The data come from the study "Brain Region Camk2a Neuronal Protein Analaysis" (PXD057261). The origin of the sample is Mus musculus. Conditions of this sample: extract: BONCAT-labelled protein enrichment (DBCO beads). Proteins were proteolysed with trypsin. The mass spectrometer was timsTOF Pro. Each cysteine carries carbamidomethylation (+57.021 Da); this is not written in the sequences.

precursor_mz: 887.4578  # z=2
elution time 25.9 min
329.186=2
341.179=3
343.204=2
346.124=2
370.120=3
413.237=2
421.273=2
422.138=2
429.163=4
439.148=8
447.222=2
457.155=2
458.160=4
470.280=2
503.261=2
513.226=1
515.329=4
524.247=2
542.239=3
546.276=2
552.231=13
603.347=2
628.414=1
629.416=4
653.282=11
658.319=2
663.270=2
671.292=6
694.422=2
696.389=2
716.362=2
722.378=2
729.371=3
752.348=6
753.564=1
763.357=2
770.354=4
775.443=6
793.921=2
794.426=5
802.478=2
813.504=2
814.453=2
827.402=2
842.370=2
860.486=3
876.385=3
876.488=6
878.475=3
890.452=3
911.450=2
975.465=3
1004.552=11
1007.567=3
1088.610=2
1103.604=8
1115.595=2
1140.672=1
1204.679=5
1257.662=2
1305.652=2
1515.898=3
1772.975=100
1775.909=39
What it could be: {"[-17.0265]-QEESITVQTM[+15.9949]INILR": "99%"}
PTMs: cyclisation to pyroglutamate on the N-terminus and oxidation on M10
Precursor error: +1.8 ppm
Intensity explained: 30%
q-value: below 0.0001
Protein: Secernin-1 (Scrn1, Q9CZC8)
Residues: 245-259
Interpreted peaks:
y4	515.329
y5	628.414
y6	775.443
y7	876.488
y8	1004.552
y9	1103.604
y10	1204.679
b3	370.120
b4	457.155
b6	671.292
b7	770.354
y10-64	1140.672
b4-18	439.148
b5-18	552.231
b6-18	653.282
b7-18	752.348
a4	429.163
EES internal	346.124